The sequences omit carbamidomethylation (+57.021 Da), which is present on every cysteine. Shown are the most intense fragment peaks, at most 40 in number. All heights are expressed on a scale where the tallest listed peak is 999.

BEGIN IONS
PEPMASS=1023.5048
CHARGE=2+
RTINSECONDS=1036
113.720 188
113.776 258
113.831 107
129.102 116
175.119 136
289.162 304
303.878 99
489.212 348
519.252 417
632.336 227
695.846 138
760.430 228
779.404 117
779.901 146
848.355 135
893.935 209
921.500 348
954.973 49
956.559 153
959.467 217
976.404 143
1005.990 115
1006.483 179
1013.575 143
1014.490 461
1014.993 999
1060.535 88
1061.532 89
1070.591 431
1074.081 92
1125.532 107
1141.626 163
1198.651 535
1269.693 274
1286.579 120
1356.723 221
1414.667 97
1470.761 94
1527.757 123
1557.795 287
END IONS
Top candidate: KMNDSNSAGAGGPVKITENR
Chance of being right: 0.99
Close rivals: nothing close
Molecular formula: C82H140N28O31S
Source protein: Ras-related protein Rab-8B (RAB8B, Q92930)
Location: 176-195
Organism: Homo sapiens
Labelled peaks: y1 175.12; y2 289.16; b4 489.21; y4 519.25; y5 632.34; y6 760.43; y16 2+ 779.40; y16 2+ M+1 779.90; b8 848.36; y18 2+ 893.94; y8 956.56; y9 1013.58; p-H2O 2+ 1014.49; p-NH3 2+ 1014.99; y10 1070.59; y11 1141.63; y12 1198.65; y13 1269.69; b14 1286.58; y14 1356.72; b15 1414.67; y15 1470.76; b16 1527.76; y16 1557.80

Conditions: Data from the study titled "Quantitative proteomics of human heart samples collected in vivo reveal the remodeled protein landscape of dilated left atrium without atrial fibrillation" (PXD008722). Origin (species): Homo sapiens. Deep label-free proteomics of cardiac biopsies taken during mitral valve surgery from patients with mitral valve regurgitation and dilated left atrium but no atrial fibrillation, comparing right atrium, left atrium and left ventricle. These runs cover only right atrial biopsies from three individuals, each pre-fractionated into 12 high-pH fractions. Sample conditions: material: right atrium biopsy; clinical group: mitral valve regurgitation; fraction: 12. Digestion of the proteins employed trypsin. Recorded with HCD fragmentation (instrument: Q Exactive).